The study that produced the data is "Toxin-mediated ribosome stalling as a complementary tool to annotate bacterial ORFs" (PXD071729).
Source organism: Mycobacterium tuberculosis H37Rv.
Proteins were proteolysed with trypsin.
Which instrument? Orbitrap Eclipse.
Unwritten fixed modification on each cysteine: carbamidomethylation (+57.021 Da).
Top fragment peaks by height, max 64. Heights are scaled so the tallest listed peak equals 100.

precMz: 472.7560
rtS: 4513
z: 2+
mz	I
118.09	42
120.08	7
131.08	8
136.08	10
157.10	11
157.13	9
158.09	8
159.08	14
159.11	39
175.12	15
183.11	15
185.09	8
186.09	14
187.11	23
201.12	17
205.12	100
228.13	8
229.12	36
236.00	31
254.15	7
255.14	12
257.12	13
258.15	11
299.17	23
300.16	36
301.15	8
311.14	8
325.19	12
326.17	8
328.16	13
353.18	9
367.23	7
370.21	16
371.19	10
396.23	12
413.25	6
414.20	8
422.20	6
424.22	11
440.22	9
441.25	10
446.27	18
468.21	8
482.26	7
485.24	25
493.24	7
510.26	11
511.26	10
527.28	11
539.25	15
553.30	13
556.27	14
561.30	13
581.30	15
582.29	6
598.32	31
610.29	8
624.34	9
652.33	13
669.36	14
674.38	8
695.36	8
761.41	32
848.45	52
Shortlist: {"LDALNAAASV": "secure"}
From protein: Uncharacterized protein (Rv1894c, O07738)
Protein positions: 367-376
Order not fixed by the main ion series: L1-D2, L4-N5
Labelled peaks: y1 = 118.09; y2-H2O = 187.11; a2 = 201.12; y2 = 205.12; b2 = 229.12; internal-NAA = 257.12; y3-H2O = 258.15; internal-ALN = 299.17; b3 = 300.16; internal-NAAA = 328.16; internal-ALNA = 370.21; internal-DALN = 414.20; b5-NH3 = 510.26; b5 = 527.28; b6-NH3 = 581.30; b6 = 598.32; b7-NH3 = 652.33; b7 = 669.36